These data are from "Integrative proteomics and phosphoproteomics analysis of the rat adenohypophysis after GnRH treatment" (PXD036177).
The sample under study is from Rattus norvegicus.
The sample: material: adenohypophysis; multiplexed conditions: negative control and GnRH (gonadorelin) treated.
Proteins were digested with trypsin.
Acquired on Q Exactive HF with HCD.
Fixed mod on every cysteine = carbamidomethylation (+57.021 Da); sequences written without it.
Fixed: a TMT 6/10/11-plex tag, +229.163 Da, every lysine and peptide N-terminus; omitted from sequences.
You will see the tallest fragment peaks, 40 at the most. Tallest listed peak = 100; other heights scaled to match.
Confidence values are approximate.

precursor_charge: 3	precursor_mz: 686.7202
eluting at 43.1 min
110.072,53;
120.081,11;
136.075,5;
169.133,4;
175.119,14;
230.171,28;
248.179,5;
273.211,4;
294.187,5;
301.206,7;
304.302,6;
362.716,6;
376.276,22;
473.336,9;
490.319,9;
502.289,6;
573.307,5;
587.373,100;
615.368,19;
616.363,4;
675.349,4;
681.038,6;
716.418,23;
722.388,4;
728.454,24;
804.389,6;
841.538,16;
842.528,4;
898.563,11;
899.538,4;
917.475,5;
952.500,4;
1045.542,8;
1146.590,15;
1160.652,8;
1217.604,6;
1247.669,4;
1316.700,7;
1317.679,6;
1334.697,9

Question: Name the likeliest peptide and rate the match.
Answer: ASNLLLGFDSSHPNK - 99%

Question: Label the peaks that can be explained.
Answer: 110.072 Imm-H, 120.081 Imm-F, 230.171 cleaved tag, 273.211 a_1+, 294.187 y_3++, 301.206 b_1+, 362.716 y_4++, 376.276 y_1+, 490.319 y_2+, 502.289 b_3+, 587.373 y_3+, 615.368 b_4+, 681.038 precursor-NH3+++, 722.388 y_11++, 728.454 b_5+, 841.538 b_6+, 898.563 b_7+, 1160.652 b_9+, 1217.604 y_9+, 1247.669 b_10+, 1316.700 b_11-H2O+, 1317.679 b_11-NH3+, 1334.697 b_11+

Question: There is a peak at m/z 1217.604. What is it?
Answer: For m/z 1217.604, the assignment is y_9+: the last 9 residues (GFDSSHPNK), charge 1+.

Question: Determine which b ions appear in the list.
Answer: b1, b3, b4, b5, b6, b7, b9, b10 and b11.

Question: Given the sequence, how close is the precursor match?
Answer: The m/z should be 686.7177 in theory, so the error is +3.7 ppm.